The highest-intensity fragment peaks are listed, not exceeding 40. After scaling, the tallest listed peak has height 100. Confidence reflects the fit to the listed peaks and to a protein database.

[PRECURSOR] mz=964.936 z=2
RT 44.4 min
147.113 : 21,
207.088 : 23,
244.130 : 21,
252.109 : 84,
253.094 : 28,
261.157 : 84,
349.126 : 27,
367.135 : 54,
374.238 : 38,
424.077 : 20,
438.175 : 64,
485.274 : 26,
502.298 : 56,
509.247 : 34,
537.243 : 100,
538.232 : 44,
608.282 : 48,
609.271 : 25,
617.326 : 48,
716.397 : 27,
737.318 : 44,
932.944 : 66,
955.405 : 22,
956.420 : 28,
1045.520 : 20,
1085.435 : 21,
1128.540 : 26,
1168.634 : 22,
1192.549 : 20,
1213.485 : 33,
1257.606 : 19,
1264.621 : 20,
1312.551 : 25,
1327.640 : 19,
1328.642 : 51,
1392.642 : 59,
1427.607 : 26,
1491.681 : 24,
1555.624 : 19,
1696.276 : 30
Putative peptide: HNDAVAEM[Oxidation]AEQ[Deamidated]VDQLNK (probable)
Modified residues: oxidation on M8 and deamidation on Q11 | Theoretical neutral mass: 1927.8582 Da | Intensity explained: 79% | Bond coverage: 14 of 16 | Neutral mass: 1927.857 Da
Interpreted peaks:
y1+ 147.113
y2+ 261.157
y3+ 374.238
y4+ 502.298
y5+ 617.326
y6+ 716.397
y9+ 1045.520
y10+ 1192.549
y12+ 1392.642
y13+ 1491.681
b2+ 252.109
b3+ 367.135
b4+ 438.175
b5+ 537.243
b6+ 608.282
b7+ 737.318
b9+ 955.405
b11+ 1213.485
b12+ 1312.551
b14+ 1555.624
y2-NH3+ 244.130
y4-NH3+ 485.274
y11-CH4SO+ 1257.606
y12-CH4SO+ 1328.642
b3-H2O+ 349.126
a5+ 509.247
parent-CH4SO++ 932.944
parent-NH3++ 956.420

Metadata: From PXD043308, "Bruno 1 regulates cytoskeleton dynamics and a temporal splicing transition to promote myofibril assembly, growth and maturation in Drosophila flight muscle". Origin (species): Drosophila melanogaster. Sample conditions: material: flight muscle. Cleavage enzyme: trypsin. Note that the data were acquired on Q Exactive HF with HCD fragmentation.